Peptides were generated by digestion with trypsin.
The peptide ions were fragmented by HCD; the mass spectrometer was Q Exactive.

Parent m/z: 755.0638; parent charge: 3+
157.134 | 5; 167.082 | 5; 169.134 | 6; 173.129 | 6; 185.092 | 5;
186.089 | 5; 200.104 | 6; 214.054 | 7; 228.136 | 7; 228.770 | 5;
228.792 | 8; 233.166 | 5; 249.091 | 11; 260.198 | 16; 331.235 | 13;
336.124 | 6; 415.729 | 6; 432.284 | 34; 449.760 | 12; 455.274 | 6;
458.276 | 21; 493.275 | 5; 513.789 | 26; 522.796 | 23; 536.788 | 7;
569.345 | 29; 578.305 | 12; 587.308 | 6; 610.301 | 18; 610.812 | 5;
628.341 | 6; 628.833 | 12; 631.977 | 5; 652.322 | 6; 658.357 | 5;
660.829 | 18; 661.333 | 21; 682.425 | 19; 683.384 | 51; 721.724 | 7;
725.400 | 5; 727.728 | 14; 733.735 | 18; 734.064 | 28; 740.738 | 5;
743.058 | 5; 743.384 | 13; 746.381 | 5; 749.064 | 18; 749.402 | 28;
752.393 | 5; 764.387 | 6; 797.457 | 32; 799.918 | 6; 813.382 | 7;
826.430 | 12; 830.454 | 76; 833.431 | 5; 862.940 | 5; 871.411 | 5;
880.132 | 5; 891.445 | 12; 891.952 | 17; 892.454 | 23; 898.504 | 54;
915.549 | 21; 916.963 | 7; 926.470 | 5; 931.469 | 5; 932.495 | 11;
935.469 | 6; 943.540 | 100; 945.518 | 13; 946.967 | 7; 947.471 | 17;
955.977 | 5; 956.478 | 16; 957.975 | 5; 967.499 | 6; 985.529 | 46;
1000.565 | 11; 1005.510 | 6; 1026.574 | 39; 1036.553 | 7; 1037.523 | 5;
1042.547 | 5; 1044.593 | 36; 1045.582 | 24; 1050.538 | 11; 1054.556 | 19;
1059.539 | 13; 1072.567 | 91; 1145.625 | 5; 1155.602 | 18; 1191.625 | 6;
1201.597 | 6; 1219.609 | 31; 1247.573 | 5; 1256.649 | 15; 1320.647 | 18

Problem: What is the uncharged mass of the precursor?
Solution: M = (m/z − 1.00728) × 3 = 2262.170 Da.

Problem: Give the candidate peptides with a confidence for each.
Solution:
* GAAVRLDFLTM[+15.9949]SSTDLHTALK 99%

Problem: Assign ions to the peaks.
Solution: 200.104 [b(3)], 249.091 [TM[+15.9949] internal], 260.198 [y(2)], 331.235 [y(3)], 336.124 [TM[+15.9949]S internal], 415.729 [b(8)++], 432.284 [y(4)], 449.760 [y(8)++], 455.274 [b(5)], 493.275 [y(9)++], 513.789 [b(10)-H2O++], 522.796 [b(10)++], 536.788 [y(10)++], 569.345 [y(5)], 578.305 [y(11)-CH4SO++], 587.308 [b(11)-H2O++], 610.301 [y(11)++], 628.833 [y(12)-CH4SO++], 652.322 [y(12)-NH3++], 660.829 [y(12)++], 661.333 [y(12)++ M+1], 682.425 [y(6)], 683.384 [b(7)], 733.735 [p-CH4SO+++], 734.064 [p-CH4SO+++ M+1], 749.064 [p-H2O+++], 749.402 [p-NH3+++], 797.457 [y(7)], 830.454 [b(8)], 898.504 [y(8)], 915.549 [a(9)], 943.540 [b(9)], 957.975 [b(18)-H2O++], 985.529 [y(9)], 1026.574 [b(10)-H2O], 1044.593 [b(10)], 1050.538 [b(20)-NH3++], 1054.556 [y(10)-H2O], 1059.539 [y(19)-NH3++], 1072.567 [y(10)], 1155.602 [y(11)-CH4SO], 1191.625 [b(11)], 1201.597 [y(11)-H2O], 1219.609 [y(11)], 1256.649 [y(12)-CH4SO], 1320.647 [y(12)]